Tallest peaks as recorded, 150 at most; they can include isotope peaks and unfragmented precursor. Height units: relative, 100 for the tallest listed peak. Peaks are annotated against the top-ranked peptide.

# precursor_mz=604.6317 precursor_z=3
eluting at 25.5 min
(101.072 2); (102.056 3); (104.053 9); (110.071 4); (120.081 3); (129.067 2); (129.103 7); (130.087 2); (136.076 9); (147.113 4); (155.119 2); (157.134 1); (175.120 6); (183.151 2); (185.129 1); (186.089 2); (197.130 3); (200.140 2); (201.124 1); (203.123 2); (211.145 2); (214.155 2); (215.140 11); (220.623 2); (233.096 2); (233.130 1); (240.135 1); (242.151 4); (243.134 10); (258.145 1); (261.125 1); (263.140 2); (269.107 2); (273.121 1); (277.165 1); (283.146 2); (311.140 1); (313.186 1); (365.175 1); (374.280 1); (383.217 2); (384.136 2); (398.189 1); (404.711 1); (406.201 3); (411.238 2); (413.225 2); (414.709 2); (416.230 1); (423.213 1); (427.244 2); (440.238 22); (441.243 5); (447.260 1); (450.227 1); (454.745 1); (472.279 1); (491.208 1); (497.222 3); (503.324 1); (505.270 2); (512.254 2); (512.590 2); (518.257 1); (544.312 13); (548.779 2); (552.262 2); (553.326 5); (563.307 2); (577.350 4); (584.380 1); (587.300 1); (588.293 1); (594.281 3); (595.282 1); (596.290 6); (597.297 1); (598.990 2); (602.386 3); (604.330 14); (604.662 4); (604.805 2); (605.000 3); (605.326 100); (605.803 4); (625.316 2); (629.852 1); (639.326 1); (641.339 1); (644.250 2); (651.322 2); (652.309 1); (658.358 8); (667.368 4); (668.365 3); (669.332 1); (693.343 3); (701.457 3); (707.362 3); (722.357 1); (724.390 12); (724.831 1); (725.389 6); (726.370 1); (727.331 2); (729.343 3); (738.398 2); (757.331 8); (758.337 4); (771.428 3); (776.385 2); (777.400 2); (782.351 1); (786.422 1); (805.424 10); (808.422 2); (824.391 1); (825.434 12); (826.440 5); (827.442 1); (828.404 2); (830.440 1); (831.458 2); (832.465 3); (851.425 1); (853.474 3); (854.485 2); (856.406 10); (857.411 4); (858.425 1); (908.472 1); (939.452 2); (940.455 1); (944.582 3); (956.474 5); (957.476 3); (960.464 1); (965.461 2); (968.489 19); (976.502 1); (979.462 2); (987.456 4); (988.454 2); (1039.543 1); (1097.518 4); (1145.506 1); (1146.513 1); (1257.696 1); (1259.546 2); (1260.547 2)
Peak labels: 175.12 is y1 +R, 383.22 is y3 +AH, 440.24 is y4 +G, 220.62 is y4 2+, 553.33 is y5 +I, 277.17 is y5 2+, 667.37 is y6 +N, 724.39 is y7 +G, 825.43 is y8 +T, 413.23 is y8 2+, 956.47 is y9 +M, 776.39 is y14 2+, 261.13 is b2 +YP, 398.19 is b3 +H, 644.25 is b5 +MD, 757.33 is b6 +I, 856.41 is b7 +V, 987.46 is b8 +M, 1145.51 is b10 +TG, 1259.55 is b11 +N, 423.21 is y4-NH3, 707.36 is y7-NH3, 808.42 is y8-NH3, 404.71 is y8-NH3 2+, 939.45 is y9-NH3, 233.13 is a2, 729.34 is a6, 242.15 is IGA internal, 273.12 is TGN internal, 384.14 is HMD internal, 497.22 is HMDI internal, 693.34 is PHMDIV internal, 104.05 is imm(M), 110.07 is imm(H), 136.08 is imm(Y), 441.24 is y4 iso1, 725.39 is y7 iso1, 758.34 is b6 iso1, 826.44 is y8 iso1, 827.44 is y8 iso2, 857.41 is b7 iso1, 940.46 is y9-NH3 iso1, 957.48 is y9 iso1, 988.45 is b8 iso1, 1146.51 is b10 iso1, 1260.55 is b11 iso1
Best match: YPHMDIVMTGNIGAHR
Conf.: secure, 99%
PTMs: none | Chemical formula: C78H122N24O22S2 | Precursor error: +6.9 ppm | Matched intensity: 33% | Bond coverage: 12 of 15 | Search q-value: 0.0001 | Protein: CbiX protein (SAMN02745219_00948, A0A1M6DKB4) | Precursor neutral mass: 1810.873 Da | Order not fixed by the main ion series: Y1-P2, M4-D5, A14-H15

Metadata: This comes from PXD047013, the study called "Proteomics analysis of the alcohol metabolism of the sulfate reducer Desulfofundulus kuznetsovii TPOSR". The analysed material came from Desulfofundulus sp. TPOSR. Sample details: strain: TPOSR (DSM 110707); genome: GCF_011393055.1; material: cells; treatment: lactate (20 mM) as electron donor; time: mid-exponential phase. Protease for the digest: trypsin. Precursors were fragmented using HCD; instrument: Orbitrap Exploris 480.